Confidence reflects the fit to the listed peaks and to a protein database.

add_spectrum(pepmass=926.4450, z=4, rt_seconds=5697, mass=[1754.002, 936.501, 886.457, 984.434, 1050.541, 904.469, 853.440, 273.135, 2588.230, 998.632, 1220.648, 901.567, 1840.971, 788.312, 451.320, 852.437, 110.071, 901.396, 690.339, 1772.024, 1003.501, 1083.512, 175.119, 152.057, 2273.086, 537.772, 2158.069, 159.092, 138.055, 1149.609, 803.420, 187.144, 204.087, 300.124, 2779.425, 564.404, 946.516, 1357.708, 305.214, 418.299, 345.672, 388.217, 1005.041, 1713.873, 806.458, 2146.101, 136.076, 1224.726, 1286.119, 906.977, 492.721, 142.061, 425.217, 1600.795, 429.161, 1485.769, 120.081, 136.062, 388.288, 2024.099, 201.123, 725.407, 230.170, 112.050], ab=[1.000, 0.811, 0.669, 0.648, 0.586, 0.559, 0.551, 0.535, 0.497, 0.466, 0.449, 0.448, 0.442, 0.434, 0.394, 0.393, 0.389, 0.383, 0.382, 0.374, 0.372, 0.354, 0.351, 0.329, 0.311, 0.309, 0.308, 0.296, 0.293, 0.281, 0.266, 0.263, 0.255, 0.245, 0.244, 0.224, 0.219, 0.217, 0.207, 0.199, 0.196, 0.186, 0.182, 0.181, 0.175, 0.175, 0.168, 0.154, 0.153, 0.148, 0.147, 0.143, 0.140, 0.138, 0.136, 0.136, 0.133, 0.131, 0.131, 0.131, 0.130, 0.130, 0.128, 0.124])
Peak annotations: 175.119 (y1), 725.407 (y7), 936.501 (y9), 1050.541 (y10), 1149.609 (y11), 1220.648 (y12), 1357.708 (y13), 1485.769 (y14), 1600.795 (y15), 1713.873 (y16), 906.977 (y17++), 2158.069 (y20), 2273.086 (y21), 2588.230 (y24), 788.312 (b4), 901.396 (b5), 1286.119 (y24-NH3++), 690.339 (b4-H3PO4), 803.420 (b5-H3PO4), 904.469 (b6-H3PO4), 984.434 (b6-H2O), 425.217 (internal VNPN), 110.071 (immonium H), 305.214 (cleaved tag)
Top hit: [TMTpro]-S[Phospho]NSDITISDIDTEDVLDQHAVNPNTGAALHR (confidence 60%); or [TMTpro]-SNS[Phospho]DITISDIDTEDVLDQHAVNPNTGAALHR (confidence 35%)
Positional isomers that this scan does not fully resolve.
Measured neutral mass: 3701.751 Da

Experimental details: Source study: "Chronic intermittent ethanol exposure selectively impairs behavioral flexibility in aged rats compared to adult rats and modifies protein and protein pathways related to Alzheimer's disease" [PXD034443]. Sample from Rattus norvegicus. Sample conditions: material: hippocampus; time: young adult (8 weeks old at start); extract: phosphopeptide enrichment; tmt mix: ethanol gavage and water gavage rats; fraction: 10. Digestion: trypsin. Mass spectrometer: Q Exactive HF.